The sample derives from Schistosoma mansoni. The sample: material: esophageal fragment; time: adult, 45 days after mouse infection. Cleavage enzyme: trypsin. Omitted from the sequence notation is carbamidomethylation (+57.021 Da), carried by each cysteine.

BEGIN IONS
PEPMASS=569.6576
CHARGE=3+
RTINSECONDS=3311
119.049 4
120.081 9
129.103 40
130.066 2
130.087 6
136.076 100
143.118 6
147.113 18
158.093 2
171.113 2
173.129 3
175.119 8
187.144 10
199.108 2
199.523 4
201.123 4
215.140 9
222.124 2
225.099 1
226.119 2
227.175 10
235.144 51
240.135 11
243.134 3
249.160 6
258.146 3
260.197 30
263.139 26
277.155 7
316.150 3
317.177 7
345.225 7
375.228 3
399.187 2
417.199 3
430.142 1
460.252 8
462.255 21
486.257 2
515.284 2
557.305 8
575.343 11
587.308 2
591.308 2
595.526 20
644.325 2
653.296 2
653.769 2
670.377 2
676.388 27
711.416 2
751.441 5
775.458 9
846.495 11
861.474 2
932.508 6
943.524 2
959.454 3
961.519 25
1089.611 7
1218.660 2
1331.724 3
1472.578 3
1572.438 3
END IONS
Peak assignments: 147.113 y1 +K, 260.197 y2 +L, 375.228 y3 +D, 462.255 y4 +S, 575.343 y5 +I, 676.388 y6 +T, 775.458 y7 +V, 846.495 y8 +A, 961.519 y9 +D, 1089.611 y10 +K, 1218.660 y11 +E, 1331.724 y12 +L, 263.139 b2 +VY, 861.474 b7, 932.508 b8 +A, 129.103 y1-H2O, 130.087 y1-NH3, 943.524 y9-H2O, 235.144 a2, 143.118 AV-CO internal, 171.113 AV internal, 173.129 VT-CO internal, 187.144 TI-CO internal, 201.123 VT internal, 215.140 TI internal, 227.175 LL internal, 240.135 EK-H2O internal, 243.134 LE internal, 249.160 YL-CO internal, 258.146 EK internal, 277.155 YL internal, 316.150 ISD internal, 417.199 TISD internal, 486.257 LEKD internal, 136.076 imm Y
Rank 1: VYLLEKDAVTISDLK - high
Chemical formula: C78H131N17O25 | Monoisotopic mass: 1705.9502 Da | Precursor error: +0.4 ppm | Share of listed intensity explained: 80% | Bond coverage: 13 of 14 | From protein: Proteasome subunit beta (G4LUJ6) | Protein positions: 187-201 | Order taken from the database: V1-Y2